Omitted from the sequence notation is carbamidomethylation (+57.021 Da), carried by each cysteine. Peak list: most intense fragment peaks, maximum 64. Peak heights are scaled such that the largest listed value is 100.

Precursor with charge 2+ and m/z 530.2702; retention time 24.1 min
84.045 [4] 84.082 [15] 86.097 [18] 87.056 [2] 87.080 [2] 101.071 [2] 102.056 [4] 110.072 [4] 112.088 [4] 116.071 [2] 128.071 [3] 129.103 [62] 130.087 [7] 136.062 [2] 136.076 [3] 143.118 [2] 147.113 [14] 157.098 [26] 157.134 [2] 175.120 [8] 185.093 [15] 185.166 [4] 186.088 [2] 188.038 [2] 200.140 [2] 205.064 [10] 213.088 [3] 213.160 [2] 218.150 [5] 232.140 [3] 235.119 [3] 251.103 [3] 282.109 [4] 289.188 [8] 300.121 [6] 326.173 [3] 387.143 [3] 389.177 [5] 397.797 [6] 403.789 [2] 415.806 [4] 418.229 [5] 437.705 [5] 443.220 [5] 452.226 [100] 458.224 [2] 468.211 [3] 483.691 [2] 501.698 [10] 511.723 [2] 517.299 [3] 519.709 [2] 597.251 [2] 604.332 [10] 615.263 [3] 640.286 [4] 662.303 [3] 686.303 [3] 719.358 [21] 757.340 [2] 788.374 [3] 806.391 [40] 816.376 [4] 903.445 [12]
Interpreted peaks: 147.113: y1; 218.150: y2; 289.188: y3; 418.229: y4; 517.299: y5; 604.332: y6; 719.358: y7; 806.391: y8; 903.445: y9; 452.226: y9++; 157.098: b2; 130.087: y1-NH3; 200.140: y2-H2O; 788.374: y8-H2O; 443.220: y9-H2O++; 129.103: a2; 185.093: int. PS; 282.109: int. PSD-H2O; 300.121: int. PSD; 615.263: int. PSDSVE; 84.045: imm(E-H2O); 84.082: imm(K-NH3); 102.056: imm(E)
Interpretation: GVPSDSVEAAK (confidence 99%)
Chemical formula: C44H74N12O18; Mass error: +1.4 ppm; Explained intensity: 71%; Backbone bonds with an ion: 9 of 10; From protein: Nucleosome assembly protein 1-like 4 (NAP1L4, Q99733); Location: 9-19; Precursor neutral mass: 1058.526 Da; Termini: one end was not made by the enzyme; Residues the ladder does not order: G1-V2

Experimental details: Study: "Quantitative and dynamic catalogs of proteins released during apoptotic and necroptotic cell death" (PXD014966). The sample was taken from Homo sapiens. Sample conditions: time: 7 h; method: label-free. The proteins were cleaved with trypsin. Fragmentation | HCD.